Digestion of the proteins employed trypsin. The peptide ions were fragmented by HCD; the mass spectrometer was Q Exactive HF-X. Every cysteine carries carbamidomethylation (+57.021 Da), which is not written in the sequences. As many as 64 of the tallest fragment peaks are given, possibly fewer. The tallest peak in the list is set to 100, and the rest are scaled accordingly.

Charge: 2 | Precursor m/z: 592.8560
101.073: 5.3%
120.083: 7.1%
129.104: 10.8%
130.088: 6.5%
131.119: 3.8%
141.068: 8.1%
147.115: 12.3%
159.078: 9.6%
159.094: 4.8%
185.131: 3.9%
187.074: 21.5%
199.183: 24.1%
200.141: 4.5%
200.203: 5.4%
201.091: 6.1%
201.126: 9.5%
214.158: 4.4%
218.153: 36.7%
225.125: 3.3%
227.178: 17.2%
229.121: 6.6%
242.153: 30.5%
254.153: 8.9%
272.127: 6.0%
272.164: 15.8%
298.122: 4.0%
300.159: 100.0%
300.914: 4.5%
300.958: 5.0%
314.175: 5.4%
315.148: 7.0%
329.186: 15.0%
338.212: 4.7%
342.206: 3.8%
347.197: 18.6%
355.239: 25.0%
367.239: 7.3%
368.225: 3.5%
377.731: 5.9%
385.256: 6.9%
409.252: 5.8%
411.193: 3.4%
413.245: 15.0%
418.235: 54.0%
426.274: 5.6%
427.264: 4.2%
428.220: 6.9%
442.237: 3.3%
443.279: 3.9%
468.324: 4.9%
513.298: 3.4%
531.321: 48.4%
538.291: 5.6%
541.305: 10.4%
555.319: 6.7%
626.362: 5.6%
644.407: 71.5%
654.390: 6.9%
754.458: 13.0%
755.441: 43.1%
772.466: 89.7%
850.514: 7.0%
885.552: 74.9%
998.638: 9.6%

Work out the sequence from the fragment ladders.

Given a precursor m/z of 592.8560 and a charge of 2+, the neutral mass equals 1183.697 Da.

Reading from the C-terminal end, the y series starts at water plus a proton (19.018):
y1 147.115: +128.097 = K
y2 218.153: +71.038 = A
y3 347.197: +129.044 = E
y4 418.235: +71.038 = A
y5 531.321: +113.086 = L/I
y6 644.407: +113.086 = L/I
y7 772.466: +128.059 = Q
y8 885.552: +113.086 = L/I
y9 998.638: +113.086 = L/I
Subtracting the last y ion from MH+: 186.07 = possibly W, or A + D, or E + G

From a start of one proton (1.007), the b ions read from the N-terminal end:
b? 187.074: +186.067 = possibly W, or A + D, or E + G
b? 300.159: +113.085 = L/I
b? 413.245: +113.086 = L/I
b? 541.305: +128.060 = Q
b? 654.390: +113.085 = L/I

Putting the steps together: {186.067}LLQLLAEAK. This is not a full sequence. I and L are not distinguished.

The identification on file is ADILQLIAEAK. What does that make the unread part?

AD weighs 186.064, for the gap of 186.067.
Peptide mass: 1183.681 Da (calculated).

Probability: 99%
What each peak is: y1 = 147.115; y2 = 218.153; y3 = 347.197; y4 = 418.235; y5 = 531.321; y6 = 644.407; y7 = 772.466; y8 = 885.552; y8++ = 443.279; y9 = 998.638; b2 = 187.074; b3 = 300.159; b4 = 413.245; b5 = 541.305; b6 = 654.390; y1-H2O = 129.104; y1-NH3 = 130.088; y2-H2O = 200.141; y2-NH3 = 201.126; y3-H2O = 329.186; y7-H2O = 754.458; y7-NH3 = 755.441; y7-H2O++ = 377.731; a2 = 159.078; a3 = 272.164; IA internal = 185.131; IL-CO internal = 199.183; AE internal = 201.091; LQ-CO internal = 214.158; IL internal = 227.178; DI internal = 229.121; LQ internal = 242.153; AEA internal = 272.127; IAE internal = 314.175; DIL internal = 342.206; ILQ internal = 355.239; QLIA internal = 426.274; LIAE internal = 427.264; ILQL internal = 468.324; immonium Q = 101.073